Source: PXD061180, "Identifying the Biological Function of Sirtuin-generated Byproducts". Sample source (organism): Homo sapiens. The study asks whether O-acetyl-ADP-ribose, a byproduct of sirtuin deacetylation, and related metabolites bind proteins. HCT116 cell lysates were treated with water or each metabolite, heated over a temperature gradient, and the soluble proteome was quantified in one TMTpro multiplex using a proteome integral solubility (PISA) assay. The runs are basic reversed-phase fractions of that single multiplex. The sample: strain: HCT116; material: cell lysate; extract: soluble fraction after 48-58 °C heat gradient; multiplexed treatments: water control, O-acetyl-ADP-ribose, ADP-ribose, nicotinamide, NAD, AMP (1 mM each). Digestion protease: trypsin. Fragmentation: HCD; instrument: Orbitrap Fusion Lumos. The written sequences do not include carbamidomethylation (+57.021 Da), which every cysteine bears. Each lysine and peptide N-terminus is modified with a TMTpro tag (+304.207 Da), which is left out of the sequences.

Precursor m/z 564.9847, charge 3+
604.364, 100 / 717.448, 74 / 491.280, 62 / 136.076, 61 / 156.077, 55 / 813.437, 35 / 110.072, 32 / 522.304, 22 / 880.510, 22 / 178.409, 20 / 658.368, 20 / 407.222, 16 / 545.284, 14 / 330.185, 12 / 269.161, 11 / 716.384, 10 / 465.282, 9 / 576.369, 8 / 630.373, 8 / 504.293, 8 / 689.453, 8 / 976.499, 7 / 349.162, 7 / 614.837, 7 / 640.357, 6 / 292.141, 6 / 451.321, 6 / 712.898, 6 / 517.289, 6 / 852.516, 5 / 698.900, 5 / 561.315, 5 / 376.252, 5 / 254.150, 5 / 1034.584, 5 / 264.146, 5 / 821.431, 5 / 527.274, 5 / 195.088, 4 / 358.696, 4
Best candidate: ADIIYPGHGPVIH
Confidence: 0.99
Other possibilities: none close
Calculated monoisotopic mass: 1691.9320 Da
Matched intensity: 86%
Backbone bonds with an ion: 11 of 12
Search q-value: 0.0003
Protein: Endoribonuclease LACTB2 (LACTB2, Q53H82)
Protein's organism: Homo sapiens
Observed mass: 1691.932 Da
Cleavage: one end was not made by the enzyme
Interpreted peaks: y(1) (156.077); y(2) (269.161); y(4) (465.282); y(5) (522.304); y(6)^2 (330.185); y(7) (716.384); y(7)^2 (358.696); y(8) (813.437); y(8)^2 (407.222); y(9) (976.499); b(1) (376.252); b(2) (491.280); b(3) (604.364); b(4) (717.448); b(5) (880.510); b(7) (1034.584); b(9)^2 (614.837); b(11)^2 (712.898); a(3) (576.369); a(4) (689.453); a(5) (852.516); GH internal (195.088); GPV internal (254.150); PGH internal (292.141); PGHG internal (349.162); PGHGPV internal (545.284); Imm-H (110.072); Imm-Y (136.076)